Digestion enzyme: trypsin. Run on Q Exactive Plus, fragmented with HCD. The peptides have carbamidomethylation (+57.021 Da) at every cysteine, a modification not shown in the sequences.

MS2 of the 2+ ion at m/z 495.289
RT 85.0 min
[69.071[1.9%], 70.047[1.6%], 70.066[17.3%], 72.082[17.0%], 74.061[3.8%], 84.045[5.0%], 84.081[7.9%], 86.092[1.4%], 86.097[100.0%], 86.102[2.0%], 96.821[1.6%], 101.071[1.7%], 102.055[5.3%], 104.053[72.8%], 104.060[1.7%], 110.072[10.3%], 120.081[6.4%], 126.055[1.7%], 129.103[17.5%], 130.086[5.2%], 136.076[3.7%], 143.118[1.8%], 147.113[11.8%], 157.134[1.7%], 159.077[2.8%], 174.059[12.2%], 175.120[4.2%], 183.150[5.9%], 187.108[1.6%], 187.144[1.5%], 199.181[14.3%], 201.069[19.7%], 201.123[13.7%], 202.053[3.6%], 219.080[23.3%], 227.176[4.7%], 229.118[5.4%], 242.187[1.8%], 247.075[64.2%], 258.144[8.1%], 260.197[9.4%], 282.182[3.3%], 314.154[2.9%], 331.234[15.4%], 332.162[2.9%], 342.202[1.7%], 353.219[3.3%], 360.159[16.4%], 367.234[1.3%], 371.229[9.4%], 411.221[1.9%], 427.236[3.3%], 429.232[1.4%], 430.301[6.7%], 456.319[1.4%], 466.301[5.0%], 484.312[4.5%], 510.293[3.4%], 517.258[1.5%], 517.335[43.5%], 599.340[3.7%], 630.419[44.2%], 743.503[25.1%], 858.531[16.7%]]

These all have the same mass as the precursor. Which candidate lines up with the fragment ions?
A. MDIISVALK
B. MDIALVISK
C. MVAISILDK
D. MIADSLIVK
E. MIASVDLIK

Selected: A, MDIISVALK. The number of matched b and y ions is 10 for A, 6 for B, 2 for C, 2 for D and 3 for E.

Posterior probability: 0.99
Matched peaks:
V immonium	72.082
K-NH3 immonium	84.081
L/I immonium	86.097
M immonium	104.053
y1-H2O	129.103
y1-NH3	130.086
y1	147.113
int. SV	187.108
int. II-CO	199.181
int. IS	201.123
a2	219.080
int. II	227.176
int. DI	229.118
y2-H2O	242.187
b2	247.075
int. SVA	258.144
y2	260.197
y3	331.234
a3	332.162
int. DII	342.202
b3	360.159
int. ISVA	371.229
int. DIIS	429.232
y4	430.301
y5	517.335
y6	630.419
y7	743.503
y8	858.531